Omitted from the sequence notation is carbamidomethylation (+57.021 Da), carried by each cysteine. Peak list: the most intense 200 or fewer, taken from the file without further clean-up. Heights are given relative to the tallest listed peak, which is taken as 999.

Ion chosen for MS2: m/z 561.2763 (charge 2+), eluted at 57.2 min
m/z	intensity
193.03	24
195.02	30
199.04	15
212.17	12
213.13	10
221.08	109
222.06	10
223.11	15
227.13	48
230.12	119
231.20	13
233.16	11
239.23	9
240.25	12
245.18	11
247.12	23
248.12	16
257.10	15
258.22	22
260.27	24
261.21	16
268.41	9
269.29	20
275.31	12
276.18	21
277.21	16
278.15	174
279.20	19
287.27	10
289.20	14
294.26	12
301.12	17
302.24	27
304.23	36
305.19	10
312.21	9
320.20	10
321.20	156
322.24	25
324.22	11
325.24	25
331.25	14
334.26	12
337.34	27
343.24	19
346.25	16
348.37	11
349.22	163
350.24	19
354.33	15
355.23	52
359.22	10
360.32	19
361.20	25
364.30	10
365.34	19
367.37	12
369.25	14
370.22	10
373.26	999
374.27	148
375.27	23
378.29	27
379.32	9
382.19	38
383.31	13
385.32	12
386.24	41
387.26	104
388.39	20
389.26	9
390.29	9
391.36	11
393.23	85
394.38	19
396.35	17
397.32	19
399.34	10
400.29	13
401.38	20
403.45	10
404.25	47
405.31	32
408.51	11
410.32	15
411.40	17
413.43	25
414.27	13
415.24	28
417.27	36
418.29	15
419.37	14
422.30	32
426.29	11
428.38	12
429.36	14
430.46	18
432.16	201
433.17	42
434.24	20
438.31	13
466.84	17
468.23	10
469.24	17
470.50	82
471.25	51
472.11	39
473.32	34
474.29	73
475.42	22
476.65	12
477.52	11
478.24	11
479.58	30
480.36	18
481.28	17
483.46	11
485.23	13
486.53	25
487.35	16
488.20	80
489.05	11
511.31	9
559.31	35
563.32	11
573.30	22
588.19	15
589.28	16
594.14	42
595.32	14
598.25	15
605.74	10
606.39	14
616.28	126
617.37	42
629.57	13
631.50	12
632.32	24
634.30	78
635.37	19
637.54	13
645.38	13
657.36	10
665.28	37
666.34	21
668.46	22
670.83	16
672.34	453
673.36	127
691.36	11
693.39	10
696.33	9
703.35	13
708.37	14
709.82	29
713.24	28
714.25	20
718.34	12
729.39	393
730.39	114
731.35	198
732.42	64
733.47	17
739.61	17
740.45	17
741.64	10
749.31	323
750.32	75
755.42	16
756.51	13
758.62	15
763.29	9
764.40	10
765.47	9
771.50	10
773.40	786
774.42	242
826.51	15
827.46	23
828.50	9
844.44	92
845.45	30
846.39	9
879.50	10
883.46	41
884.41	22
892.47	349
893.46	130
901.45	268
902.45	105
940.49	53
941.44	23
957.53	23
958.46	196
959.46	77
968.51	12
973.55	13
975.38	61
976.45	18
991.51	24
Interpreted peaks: 193.03: a2, 221.08: b2, 258.22: y2-18, 276.18: y2, 278.15: b3, 321.20: a4, 349.22: b4, 350.24: b4 isotope, 355.23: y3-18, 373.26: y3, 374.27: y3 isotope, 387.26: y7(2+), 432.16: b5-18, 433.17: b5-18 isotope, 488.20: y4, 489.05: y4 isotope, 616.28: b7-18, 617.37: b7-18 isotope, 634.30: b7, 635.37: b7 isotope, 672.34: y6, 673.36: y6 isotope, 731.35: b8-18, 732.42: b8-18 isotope, 749.31: b8, 750.32: b8 isotope, 773.40: y7, 774.42: y7 isotope, 844.44: y8, 845.45: y8 isotope, 883.46: y9-18, 901.45: y9, 902.45: y9 isotope, 940.49: y10-18, 958.46: y10, 959.46: y10 isotope, 975.38: b10, 976.45: b10 isotope
Ranked matches:
1. YGGATLADPEK - 99%
Formula: C49H76N12O18; Monoisotopic mass: 1120.5401 Da; Error: -1.8 ppm; Backbone bonds with an ion: 9 of 10; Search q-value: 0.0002; Order not shown by the fragments: L6-A7

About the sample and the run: Sample details: organism: Bdellovibrio bacteriovorus; material: cells; extract: sucrose gradient top fraction (soluble cytosolic proteins); method: LTQ Orbitrap Velos, CID, 120 min stepped gradient. The protease here was trypsin. For these spectra the fragmentation method was CID. The fragment scans are low resolution (about ±0.5 m/z).